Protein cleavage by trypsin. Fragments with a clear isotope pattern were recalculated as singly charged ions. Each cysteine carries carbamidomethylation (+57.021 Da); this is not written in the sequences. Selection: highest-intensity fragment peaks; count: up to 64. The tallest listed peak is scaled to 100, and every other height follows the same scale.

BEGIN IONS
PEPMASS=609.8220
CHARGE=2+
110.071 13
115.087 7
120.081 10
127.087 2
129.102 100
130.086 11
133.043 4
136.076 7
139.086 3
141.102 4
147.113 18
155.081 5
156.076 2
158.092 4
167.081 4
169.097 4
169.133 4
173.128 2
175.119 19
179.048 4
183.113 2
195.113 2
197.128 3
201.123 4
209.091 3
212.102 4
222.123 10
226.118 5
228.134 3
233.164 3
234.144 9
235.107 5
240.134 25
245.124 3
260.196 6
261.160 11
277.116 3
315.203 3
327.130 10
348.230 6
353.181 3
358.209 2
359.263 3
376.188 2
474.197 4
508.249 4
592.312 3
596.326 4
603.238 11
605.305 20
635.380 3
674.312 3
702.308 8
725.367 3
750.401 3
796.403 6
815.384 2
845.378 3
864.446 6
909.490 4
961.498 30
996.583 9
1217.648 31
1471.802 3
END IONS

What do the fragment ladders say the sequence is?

Charge 2+ and m/z 609.8220 put the neutral mass of the precursor at 1217.629 Da.

y ladder from the C-terminus, baseline water + proton = 19.018:
y1 147.113: +128.095 = K
y2 260.196: +113.083 = L/I
y3 359.263: +99.067 = V
y5 635.380: +276.117 = tentatively E + F, order unknown
y6 750.401: +115.021 = D
y7 864.446: +114.045 = N
y8 961.498: +97.052 = P
From the last y ion to the whole peptide (MH+): 257.14 = tentatively E + K, or R + T, order unknown

What the steps support is (257.14 Da)PND(276.117 Da)VLK; they leave the rest open. Any L could be I.

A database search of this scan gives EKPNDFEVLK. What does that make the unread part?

EK weighs 257.138, for the gap of 257.14.
FE weighs 276.111, for the gap of 276.117.
Whole peptide: calculated 1217.629 Da, measured 1217.629.

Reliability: 0.99
Peak identities: Imm-F (120.081) | y1-H2O (129.102) | y1-NH3 (130.086) | y1 (147.113) | b2-H2O (240.134) | y2 (260.196) | internal PND (327.130) | y3 (359.263) | internal FEV (376.188) | internal PNDF (474.197) | internal PNDFE (603.238) | y5 (635.380) | internal PNDFEV (702.308) | y6 (750.401) | y7 (864.446) | y8 (961.498)